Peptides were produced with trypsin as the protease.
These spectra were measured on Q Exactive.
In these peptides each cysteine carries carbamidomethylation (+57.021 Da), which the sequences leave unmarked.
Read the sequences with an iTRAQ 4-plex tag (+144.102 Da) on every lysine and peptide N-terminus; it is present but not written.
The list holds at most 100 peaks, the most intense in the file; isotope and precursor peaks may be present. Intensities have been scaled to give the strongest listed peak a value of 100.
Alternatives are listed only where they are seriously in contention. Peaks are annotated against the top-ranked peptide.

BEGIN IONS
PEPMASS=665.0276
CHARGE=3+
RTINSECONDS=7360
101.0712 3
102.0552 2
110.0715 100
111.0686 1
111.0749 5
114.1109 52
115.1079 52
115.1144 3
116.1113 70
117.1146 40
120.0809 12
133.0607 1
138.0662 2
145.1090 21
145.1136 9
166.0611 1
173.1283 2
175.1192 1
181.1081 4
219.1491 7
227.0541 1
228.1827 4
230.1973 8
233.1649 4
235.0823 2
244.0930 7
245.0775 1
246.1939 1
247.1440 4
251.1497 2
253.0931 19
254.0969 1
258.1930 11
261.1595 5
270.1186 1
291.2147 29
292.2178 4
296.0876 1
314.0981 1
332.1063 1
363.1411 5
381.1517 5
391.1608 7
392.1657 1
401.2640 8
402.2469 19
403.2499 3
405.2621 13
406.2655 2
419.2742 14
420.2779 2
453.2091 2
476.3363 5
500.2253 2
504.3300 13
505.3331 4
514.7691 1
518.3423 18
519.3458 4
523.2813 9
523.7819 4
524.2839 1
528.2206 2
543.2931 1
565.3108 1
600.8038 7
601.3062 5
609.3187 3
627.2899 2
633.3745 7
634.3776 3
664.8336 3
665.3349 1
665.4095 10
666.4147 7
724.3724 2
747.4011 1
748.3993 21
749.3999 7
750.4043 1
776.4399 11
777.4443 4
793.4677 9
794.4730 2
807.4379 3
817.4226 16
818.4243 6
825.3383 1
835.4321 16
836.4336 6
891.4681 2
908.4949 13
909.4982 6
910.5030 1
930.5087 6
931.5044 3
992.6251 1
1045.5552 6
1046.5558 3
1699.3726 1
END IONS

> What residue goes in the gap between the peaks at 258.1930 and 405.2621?
Difference 147.0691, in line with phenylalanine (F) (residue mass 147.0684).

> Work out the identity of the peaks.
y1 +K: 291.2147
y2 +Q: 419.2742
y3 +V: 518.3423
y5 +QF: 793.4677
y6 +D: 908.4949
y7 +H: 1045.5552
y7^2: 523.2813
b1 +L: 258.1930
b2 +F: 405.2621
b3 +V: 504.3300
b4 +E: 633.3745
b5 +D: 748.3993
b6 +S: 835.4321
b8^2 +IH: 543.2931
b9^2 +D: 600.8038
y2-H2O: 401.2640
y2-NH3: 402.2469
y5-NH3: 776.4399
y6-NH3: 891.4681
y7-NH3^2: 514.7691
b6-H2O: 817.4226
b7-H2O: 930.5087
a1: 230.1973
a3: 476.3363
a6: 807.4379
int FV-CO: 219.1491
int DQ: 244.0930
int ED: 245.0775
int FV: 247.1440
int IH: 251.1497
int HD: 253.0931
int EDS-H2O: 314.0981
int EDS: 332.1063
int HDQ: 381.1517
int DQF: 391.1608
int DSIH: 453.2091
int HDQF: 528.2206
Imm-Q: 101.0712
Imm-E: 102.0552
Imm-H: 110.0715
Imm-F: 120.0809
whole tag: 145.1090
reporter ion: 114.1109
reporter ion: 115.1079
reporter ion: 115.1144
reporter ion: 116.1113
reporter ion: 117.1146
Imm-H+i: 111.0749
int HD+i: 254.0969
y1+i: 292.2178
int DQF+i: 392.1657
y2-NH3+i: 403.2499
b2+i: 406.2655
y2+i: 420.2779
b3+i: 505.3331
y3+i: 519.3458
y7^2+i: 523.7819
y7^2+2i: 524.2839
b9^2+i: 601.3062
b4+i: 634.3776
b5+i: 749.3999
b5+2i: 750.4043
y5-NH3+i: 777.4443
y5+i: 794.4730
b6-H2O+i: 818.4243
b6+i: 836.4336
y6+i: 909.4982
y6+2i: 910.5030
b7-H2O+i: 931.5044
y7+i: 1046.5558

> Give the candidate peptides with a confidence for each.
* LFVEDSIHDQFVQK: 99%

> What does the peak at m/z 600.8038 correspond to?
m/z 600.8038 = b9^2; the first 9 residues (LFVEDSIHD), charge 2+.

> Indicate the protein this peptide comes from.
Cytosolic 10-formyltetrahydrofolate dehydrogenase (Aldh1l1, Q8R0Y6), residues 713 to 726.

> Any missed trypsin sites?
Count: 0.

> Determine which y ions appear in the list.
y1, y2, y3, y5, y6 and y7.